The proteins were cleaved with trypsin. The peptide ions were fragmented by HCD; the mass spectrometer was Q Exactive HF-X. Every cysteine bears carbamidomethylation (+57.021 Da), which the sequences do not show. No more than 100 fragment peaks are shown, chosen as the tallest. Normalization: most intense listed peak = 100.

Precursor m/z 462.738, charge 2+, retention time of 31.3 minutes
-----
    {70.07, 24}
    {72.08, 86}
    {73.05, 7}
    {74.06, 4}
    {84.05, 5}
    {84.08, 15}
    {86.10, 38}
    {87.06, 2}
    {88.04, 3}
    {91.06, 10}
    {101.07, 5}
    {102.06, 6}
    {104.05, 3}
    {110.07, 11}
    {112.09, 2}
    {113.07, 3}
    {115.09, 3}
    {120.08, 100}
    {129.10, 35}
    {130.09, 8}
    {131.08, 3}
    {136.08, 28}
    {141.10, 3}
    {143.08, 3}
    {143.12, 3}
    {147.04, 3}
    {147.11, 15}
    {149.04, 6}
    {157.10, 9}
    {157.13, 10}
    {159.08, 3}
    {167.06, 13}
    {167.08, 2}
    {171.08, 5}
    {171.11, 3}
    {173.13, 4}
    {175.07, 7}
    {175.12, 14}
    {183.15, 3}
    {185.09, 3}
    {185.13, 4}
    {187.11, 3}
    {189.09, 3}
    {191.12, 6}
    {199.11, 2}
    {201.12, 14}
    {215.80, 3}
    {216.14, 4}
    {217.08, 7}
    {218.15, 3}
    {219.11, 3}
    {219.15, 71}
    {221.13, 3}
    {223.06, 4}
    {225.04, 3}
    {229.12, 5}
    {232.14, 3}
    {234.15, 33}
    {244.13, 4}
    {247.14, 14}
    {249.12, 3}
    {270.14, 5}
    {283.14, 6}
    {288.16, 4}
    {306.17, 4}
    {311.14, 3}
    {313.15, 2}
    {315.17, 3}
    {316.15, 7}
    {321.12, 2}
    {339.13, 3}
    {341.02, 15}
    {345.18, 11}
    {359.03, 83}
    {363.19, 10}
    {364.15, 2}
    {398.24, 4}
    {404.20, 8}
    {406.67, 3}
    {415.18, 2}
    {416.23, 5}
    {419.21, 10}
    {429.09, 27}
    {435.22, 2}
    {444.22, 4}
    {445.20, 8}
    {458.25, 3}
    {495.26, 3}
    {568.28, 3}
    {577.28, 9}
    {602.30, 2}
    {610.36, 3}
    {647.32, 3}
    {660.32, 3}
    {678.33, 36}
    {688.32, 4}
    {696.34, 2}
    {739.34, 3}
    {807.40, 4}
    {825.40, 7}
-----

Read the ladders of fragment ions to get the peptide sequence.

The precursor ion at m/z 462.738 carries charge 2+, so its neutral mass is 923.461 Da.

y ladder as read from the C-terminus, with water plus a proton (19.018) as the base:
y1 147.11: +128.09 = K
y2 234.15: +87.04 = S
y3 363.19: +129.04 = E
y5 577.28: +214.09 = a gap that could be D + V
y6 678.33: +101.05 = T
y7 825.40: +147.07 = F
From the end of the y ladder to the whole peptide (MH+): 99.07 = V

That gives VFT[214.09]ESK; these steps do not settle the rest.

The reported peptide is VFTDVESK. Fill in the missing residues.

214.09 = DV (calculated 214.095)
The peptide's calculated mass is 923.460 Da.

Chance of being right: 99%
Identified fragments: 147.11: y1; 234.15: y2; 363.19: y3; 577.28: y5; 678.33: y6; 825.40: y7; 247.14: b2; 129.10: y1-H2O; 130.09: y1-NH3; 216.14: y2-H2O; 345.18: y3-H2O; 660.32: y6-H2O; 807.40: y7-H2O; 404.20: y7-H2O++; 219.15: a2; 189.09: TD-CO internal; 201.12: VE-CO internal; 217.08: TD internal; 221.13: FT-CO internal; 229.12: VE internal; 249.12: FT internal; 316.15: TDV internal; 364.15: FTD internal; 72.08: imm(V); 74.06: imm(T); 84.05: imm(E-H2O); 84.08: imm(K-NH3); 88.04: imm(D); 102.06: imm(E); 120.08: imm(F)